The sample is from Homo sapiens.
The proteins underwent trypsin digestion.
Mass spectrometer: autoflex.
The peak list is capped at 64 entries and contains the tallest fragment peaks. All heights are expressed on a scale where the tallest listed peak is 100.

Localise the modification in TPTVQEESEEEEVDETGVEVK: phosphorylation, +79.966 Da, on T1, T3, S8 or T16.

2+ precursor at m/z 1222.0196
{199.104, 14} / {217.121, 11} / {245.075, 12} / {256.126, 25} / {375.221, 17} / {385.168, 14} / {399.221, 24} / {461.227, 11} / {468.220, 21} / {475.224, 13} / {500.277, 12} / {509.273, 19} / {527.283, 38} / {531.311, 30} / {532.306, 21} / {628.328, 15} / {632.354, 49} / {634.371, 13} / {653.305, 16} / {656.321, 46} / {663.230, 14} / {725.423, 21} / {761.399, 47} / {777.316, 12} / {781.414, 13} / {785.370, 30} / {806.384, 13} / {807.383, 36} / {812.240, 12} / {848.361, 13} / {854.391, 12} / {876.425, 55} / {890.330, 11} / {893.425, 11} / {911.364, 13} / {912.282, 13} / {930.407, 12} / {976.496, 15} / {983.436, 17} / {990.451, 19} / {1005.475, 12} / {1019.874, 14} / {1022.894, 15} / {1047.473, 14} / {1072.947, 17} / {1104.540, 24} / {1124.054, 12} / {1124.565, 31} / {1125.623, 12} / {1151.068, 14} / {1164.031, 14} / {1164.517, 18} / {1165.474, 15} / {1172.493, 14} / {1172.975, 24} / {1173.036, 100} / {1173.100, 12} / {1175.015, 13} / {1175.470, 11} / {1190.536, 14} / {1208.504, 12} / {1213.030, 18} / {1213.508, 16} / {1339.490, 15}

The ion evidence from b5 at 527.283, b6 at 656.321 and b7 at 785.370 matches a modified S8 and not a modification on T3. The signal assigned to b5 at 527.283, b6 at 656.321 and b7 at 785.370 is compatible with S8 and not with T1. Evidence: y6 at 632.354, y7 at 761.399 and y8 at 876.425. Fits S8. Does not fit T16. S8 carries the modification: TPTVQEES[Phospho]EEEEVDETGVEVK.

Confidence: 98%
Fragment ions: 1173.036 prec-98(2+), 876.425 y8, 632.354 y6, 761.399 y7, 656.321 b6, 527.283 b5, 531.311 y5, 785.370 b7, 1104.540 y10, 399.221 b4, 509.273 b5-18, 1213.030 prec-18(2+), 375.221 y3, 983.436 b9-98, 1213.508 prec-17(2+), 628.328 a6, 1022.894 y17(2+), 1339.490 b11, 199.104 b2, 245.075 internal DE, 854.391 b8-98